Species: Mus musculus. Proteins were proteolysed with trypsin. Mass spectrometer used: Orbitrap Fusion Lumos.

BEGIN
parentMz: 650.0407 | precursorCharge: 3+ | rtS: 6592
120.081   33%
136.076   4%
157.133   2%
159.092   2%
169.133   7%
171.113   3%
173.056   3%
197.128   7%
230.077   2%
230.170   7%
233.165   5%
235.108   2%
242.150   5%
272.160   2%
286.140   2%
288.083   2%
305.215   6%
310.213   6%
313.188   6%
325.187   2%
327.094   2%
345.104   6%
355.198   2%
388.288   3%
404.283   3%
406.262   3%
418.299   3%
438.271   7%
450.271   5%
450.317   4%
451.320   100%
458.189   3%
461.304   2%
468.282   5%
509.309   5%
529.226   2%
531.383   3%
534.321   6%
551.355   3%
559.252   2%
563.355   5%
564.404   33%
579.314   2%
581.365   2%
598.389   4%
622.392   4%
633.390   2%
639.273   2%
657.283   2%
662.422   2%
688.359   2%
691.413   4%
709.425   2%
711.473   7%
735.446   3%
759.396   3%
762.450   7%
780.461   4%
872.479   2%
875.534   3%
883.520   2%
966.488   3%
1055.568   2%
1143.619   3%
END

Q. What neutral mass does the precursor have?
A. Neutral mass: 1947.100 Da; formula: (m/z − 1.00728) × 3.

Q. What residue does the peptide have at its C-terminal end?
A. Lysine, written K.

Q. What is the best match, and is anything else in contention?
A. LGTPVLQALGDGDFIK[TMTpro] (confidence 99%)

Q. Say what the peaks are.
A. y1 451.32, y2 564.40, y3 711.47, y5 883.52, y7 1055.57, b2 171.11, b3 272.16, b5 468.28, b6 581.37, b7 709.43, b8 780.46, b5-H2O 450.27, b6-H2O 563.36, b7-H2O 691.41, b8-H2O 762.45, b9-H2O 875.53, int(PV-CO) 169.13, int(GD) 173.06, int(PV) 197.13, int(GDG) 230.08, int(LQ) 242.15, int(LGD) 286.14, int(DGD) 288.08, int(PVL) 310.21, int(LQA) 313.19, int(GDGD) 345.10, int(GTPV) 355.20, int(PVLQ) 438.27, int(PVLQA) 509.31, int(PVLQAL) 622.39, imm. F 120.08, whole tag 305.22

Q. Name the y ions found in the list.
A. y1, y2, y3, y5 and y7.

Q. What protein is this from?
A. Phosphoenolpyruvate carboxykinase [GTP], mitochondrial (Pck2, Q8BH04), residues 194 to 209.

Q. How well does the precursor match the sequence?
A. m/z (calc) = 650.0407; error = +0.1 ppm.

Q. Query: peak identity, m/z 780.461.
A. For m/z 780.461, the assignment is b8: the first 8 residues (LGTPVLQA), charge 1+.